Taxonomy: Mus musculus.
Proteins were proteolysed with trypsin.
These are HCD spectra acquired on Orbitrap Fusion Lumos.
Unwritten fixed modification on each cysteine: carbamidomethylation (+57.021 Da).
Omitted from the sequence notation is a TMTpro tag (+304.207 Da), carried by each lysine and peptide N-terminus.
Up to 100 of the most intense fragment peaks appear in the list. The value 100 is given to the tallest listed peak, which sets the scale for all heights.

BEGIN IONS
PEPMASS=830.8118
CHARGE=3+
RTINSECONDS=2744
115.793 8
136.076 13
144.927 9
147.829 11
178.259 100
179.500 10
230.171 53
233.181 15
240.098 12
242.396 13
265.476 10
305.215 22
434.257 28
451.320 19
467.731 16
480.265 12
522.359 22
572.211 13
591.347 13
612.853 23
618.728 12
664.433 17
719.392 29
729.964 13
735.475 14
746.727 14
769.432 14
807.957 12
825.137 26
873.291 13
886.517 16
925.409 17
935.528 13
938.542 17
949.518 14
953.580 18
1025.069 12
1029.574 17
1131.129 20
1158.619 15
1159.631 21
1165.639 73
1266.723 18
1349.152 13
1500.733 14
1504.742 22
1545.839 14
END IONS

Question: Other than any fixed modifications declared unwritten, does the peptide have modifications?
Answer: None to report.

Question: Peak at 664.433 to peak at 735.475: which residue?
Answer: gap=71.042; residue=alanine (A); residue mass=71.037

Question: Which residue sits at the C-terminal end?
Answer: It is lysine (K).

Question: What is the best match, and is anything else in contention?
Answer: EIGDKDRDFAAAAAK
Confidence: 0.99

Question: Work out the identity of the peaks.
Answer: 719.392 b4+, 434.257 b1+, 825.137 p-NH3+++, 612.853 y9++, 305.215 whole tag, 522.359 y2+, 451.320 y1+, 953.580 y7+, 1266.723 b6+, 664.433 y4+, 886.517 y11++, 735.475 y5+, 949.518 b12++, 769.432 b8++, 935.528 y12-NH3++